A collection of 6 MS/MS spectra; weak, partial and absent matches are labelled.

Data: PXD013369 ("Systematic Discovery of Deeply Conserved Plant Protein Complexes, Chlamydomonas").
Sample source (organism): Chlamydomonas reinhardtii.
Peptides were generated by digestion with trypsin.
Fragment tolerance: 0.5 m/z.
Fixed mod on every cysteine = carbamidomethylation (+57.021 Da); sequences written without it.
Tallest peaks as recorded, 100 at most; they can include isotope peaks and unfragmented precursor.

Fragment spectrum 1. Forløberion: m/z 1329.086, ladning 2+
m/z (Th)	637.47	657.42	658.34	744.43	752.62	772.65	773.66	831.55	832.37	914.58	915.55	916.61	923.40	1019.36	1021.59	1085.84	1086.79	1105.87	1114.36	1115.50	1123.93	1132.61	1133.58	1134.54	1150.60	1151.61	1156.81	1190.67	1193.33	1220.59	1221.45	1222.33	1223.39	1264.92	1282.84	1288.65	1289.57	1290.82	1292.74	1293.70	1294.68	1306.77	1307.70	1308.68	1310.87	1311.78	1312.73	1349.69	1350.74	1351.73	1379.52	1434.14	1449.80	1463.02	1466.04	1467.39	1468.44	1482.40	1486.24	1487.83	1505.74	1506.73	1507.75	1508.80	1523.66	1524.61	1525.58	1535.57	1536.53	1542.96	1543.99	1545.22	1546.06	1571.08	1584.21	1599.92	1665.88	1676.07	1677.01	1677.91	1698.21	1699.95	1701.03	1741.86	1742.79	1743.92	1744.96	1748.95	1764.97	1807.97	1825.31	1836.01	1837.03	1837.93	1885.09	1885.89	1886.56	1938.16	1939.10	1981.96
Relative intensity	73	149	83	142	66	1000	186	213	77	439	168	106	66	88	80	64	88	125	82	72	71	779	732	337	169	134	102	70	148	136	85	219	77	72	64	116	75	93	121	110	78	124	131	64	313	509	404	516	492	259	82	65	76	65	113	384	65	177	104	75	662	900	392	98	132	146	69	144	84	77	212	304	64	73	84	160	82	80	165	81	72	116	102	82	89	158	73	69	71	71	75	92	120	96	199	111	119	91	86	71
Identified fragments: 1132.61 y10, 1505.74 y14, 1349.69 y12, 1350.74 y12 M+1, 831.55 y7, 1150.60 b11, 657.42 y5, 1524.61 b15 M+1, 744.43 y6, 1151.61 b11 M+1, 1523.66 b15, 1105.87 y20 2+, 1306.77 b13, 1292.74 y11, 1837.03 y17 M+1, 1288.65 b13-H2O, 1293.70 y11 M+1, 1836.01 y17, 658.34 y5 M+1, 832.37 y7 M+1, 1487.83 y14-H2O, 1289.57 b13-H2O M+1
Best hit: ESGATCLTCGIGVGCPGFSSPQEQR as its M+2 isotope
Certainty: strong, 90%
Modifications: only the fixed ones | Cleavages seen: 9 of 24

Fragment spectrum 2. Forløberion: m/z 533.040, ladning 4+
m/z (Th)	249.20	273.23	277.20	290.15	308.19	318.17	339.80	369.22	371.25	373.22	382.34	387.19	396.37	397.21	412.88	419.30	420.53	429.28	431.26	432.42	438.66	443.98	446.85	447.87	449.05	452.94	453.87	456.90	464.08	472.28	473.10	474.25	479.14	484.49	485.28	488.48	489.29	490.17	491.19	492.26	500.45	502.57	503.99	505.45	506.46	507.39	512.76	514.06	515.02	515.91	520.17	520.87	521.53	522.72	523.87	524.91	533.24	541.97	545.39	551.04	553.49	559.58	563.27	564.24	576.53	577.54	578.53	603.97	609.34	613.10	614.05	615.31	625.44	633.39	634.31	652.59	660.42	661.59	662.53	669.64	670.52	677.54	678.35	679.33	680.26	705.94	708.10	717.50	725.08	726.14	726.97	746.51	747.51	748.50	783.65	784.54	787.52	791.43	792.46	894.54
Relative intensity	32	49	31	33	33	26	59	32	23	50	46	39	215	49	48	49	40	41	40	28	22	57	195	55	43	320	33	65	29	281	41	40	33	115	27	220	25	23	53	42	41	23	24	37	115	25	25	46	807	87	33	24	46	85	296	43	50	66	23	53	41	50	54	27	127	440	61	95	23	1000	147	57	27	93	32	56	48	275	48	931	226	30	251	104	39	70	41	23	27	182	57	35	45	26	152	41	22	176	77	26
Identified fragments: 613.10 y12 2+, 669.64 y13 2+, 515.02 b11-H2O 2+, 577.54 y11 2+, 452.94 b9 2+, 523.87 b11 2+, 661.59 b20 3+, 678.35 b7, 488.48 b10 2+, 396.37 b8 2+, 446.85 y13 3+, 726.14 y14 2+, 791.43 b8, 783.65 y15 2+, 506.46 y9 2+, 484.49 y14 3+, 679.33 b7 M+1, 603.97 y12-H2O 2+, 522.72 y15 3+, 792.46 b8 M+1, 563.27 b6, 308.19 b3, 564.24 b6 M+1
Best hit: HAVPSADILAAAVGAWADKHK as its M+1 isotope
Certainty: very strong, 99%
Modifications: none | Cleavages seen: 9 of 20

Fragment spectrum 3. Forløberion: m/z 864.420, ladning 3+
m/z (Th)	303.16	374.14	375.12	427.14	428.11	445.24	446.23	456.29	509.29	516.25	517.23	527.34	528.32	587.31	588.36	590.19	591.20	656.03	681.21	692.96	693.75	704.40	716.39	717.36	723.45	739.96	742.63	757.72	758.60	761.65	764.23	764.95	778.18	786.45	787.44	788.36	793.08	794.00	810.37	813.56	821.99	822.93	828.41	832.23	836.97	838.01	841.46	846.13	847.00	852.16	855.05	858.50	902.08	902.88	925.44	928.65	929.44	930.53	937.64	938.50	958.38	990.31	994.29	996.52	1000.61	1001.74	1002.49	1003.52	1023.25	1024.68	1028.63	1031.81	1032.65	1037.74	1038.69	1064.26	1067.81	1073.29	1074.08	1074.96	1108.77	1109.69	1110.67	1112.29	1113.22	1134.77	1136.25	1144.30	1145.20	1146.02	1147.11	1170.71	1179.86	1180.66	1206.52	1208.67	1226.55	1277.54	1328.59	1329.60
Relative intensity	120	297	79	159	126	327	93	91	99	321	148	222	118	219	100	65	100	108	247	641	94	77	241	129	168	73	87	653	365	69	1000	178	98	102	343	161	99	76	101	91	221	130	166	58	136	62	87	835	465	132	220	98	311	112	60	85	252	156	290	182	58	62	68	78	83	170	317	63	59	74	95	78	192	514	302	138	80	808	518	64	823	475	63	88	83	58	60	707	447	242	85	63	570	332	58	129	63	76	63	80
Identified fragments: 1108.77 b26 2+, 1073.29 b25 2+, 1144.30 b27 2+, 1179.86 b28 2+, 1037.74 b24 2+, 787.44 y9, 445.24 y5, 516.25 y6, 902.08 b21 2+, 374.14 y4, 937.64 b22 2+, 929.44 y11, 716.39 y8, 527.34 b6, 821.99 b19-H2O 2+, 587.31 y7, 788.36 y9 M+1, 930.53 y11 M+1, 517.23 y6 M+1, 717.36 y8 M+1, 303.16 y3, 656.03 b15-H2O 2+, 786.45 b18-H2O 2+, 810.37 b9, 588.36 y7 M+1, 509.29 b6-H2O, 858.50 y10, 1028.63 b24-H2O 2+, 446.23 y5 M+1, 456.29 b5, 928.65 b22-H2O 2+, 1000.61 y12, 375.12 y4 M+1, 996.52 b11, 1031.81 y24 2+, 1328.59 b15, 925.44 b10
Best hit: LTGLAAPDADASSSASSSAAAAEAAAAAGR as its M+2 isotope
Certainty: very strong, 99%
Modifications: none | Cleavages seen: 17 of 29

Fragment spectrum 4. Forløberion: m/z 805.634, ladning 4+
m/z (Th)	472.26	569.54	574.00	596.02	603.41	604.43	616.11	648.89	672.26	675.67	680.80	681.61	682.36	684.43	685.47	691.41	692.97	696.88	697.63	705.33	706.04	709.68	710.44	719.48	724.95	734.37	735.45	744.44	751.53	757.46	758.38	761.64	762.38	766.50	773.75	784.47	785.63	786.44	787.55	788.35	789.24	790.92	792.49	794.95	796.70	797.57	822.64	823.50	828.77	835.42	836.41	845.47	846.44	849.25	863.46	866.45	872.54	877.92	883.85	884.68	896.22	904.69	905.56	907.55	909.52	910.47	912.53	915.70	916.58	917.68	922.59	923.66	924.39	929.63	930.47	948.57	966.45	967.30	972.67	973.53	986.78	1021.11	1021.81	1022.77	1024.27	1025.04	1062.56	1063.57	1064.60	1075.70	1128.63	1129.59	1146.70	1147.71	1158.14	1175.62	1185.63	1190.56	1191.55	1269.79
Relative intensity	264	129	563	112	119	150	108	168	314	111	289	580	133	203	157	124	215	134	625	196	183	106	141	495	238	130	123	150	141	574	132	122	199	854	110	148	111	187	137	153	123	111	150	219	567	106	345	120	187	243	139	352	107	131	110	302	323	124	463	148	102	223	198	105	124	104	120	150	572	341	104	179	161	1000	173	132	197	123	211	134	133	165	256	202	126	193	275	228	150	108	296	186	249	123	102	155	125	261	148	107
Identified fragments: 681.61 b20 3+, 757.46 b22 3+, 719.48 b21 3+, 883.85 y25 3+, 845.47 y24 3+, 872.54 b25 3+, 1128.63 b12, 1062.56 y9, 472.26 y4, 835.42 y7, 1063.57 y9 M+1, 904.69 b18 2+, 684.43 b6, 1129.59 b12 M+1, 1175.62 y10, 836.41 y7 M+1, 948.57 y8, 734.37 y6, 761.64 b15 2+, 603.41 y5
Best hit: GVFQHDAGSGGDKQHASQPHLNLTMMPNNK as its M+3 isotope
Certainty: very strong, 99%
Modifications: none | Cleavages seen: 12 of 29

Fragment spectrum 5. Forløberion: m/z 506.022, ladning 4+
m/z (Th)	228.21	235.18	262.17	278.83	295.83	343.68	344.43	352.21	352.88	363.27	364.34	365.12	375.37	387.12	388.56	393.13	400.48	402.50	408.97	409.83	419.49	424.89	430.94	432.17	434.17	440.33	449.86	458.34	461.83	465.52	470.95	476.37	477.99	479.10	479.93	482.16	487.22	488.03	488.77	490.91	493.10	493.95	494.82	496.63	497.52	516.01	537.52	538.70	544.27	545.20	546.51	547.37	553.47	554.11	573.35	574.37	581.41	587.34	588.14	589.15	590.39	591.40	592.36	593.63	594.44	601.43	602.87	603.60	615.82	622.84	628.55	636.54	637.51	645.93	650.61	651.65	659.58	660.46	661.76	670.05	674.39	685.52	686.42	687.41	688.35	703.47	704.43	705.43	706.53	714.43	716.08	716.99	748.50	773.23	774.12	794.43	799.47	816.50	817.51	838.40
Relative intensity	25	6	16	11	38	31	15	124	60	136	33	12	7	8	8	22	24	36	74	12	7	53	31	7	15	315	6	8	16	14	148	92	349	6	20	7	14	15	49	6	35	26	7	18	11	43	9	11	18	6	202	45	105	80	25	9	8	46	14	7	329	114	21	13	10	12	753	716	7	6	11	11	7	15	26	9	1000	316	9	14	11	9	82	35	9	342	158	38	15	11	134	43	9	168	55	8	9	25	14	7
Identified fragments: 659.58 y11 2+ or b11 2+, 602.87 b10 2+, 477.99 b12 3+, 703.47 y6 or b6, 590.39 y5, 440.33 b11 3+, 546.51 b9 2+, 773.23 b13 2+, 363.27 y3, 716.08 b12 2+, 352.21 b6 2+ or y6 2+, 591.40 y5 M+1, 553.47 b14 3+, 476.37 y4, 686.42 b6-NH3 or y6-NH3, 488.77 b8 2+, 295.83 y5 2+, 364.34 y3 M+1, 573.35 y5-NH3, 816.50 y7, 817.51 y7 M+1, 574.37 y5-NH3 M+1
Best hit: HPNRPTCLDIILNITDK as its M+1 isotope
Certainty: very strong, 98%
Modifications: only the fixed ones | Cleavages seen: 7 of 16

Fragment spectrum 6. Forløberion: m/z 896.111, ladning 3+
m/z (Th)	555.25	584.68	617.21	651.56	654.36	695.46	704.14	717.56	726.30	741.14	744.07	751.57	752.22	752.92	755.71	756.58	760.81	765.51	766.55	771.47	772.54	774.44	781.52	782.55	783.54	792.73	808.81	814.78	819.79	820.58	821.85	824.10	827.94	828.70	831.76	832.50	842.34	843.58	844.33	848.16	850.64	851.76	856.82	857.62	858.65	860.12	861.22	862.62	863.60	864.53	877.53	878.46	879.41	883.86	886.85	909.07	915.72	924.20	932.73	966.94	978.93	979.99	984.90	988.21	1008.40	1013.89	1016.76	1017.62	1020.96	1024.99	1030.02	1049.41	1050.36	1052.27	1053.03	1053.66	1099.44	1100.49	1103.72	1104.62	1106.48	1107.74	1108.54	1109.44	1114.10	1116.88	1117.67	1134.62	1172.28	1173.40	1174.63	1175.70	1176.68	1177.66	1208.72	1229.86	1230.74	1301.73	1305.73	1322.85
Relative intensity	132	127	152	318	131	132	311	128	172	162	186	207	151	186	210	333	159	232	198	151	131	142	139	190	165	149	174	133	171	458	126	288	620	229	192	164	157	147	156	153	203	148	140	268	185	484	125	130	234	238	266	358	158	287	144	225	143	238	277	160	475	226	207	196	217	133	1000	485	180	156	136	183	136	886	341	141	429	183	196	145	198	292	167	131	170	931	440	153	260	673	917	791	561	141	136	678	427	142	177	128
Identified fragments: 1016.76 y19 2+, 1116.88 y21 2+, 1052.27 y20 2+, 1229.86 y23 2+, 1173.40 y11 or y22 2+, 860.12 y16 2+, 651.56 y12 2+, 877.53 b17 2+, 924.20 y17 2+, 988.21 y18 2+, 1103.72 b21 2+, 1301.73 y12, 654.36 b6
Best hit: VQLLEAGQQQM[Oxidation]AAQVAANSHNAYAR as its M+1 isotope
Certainty: moderate, 75%
Alternatives: other [very weak, 25%]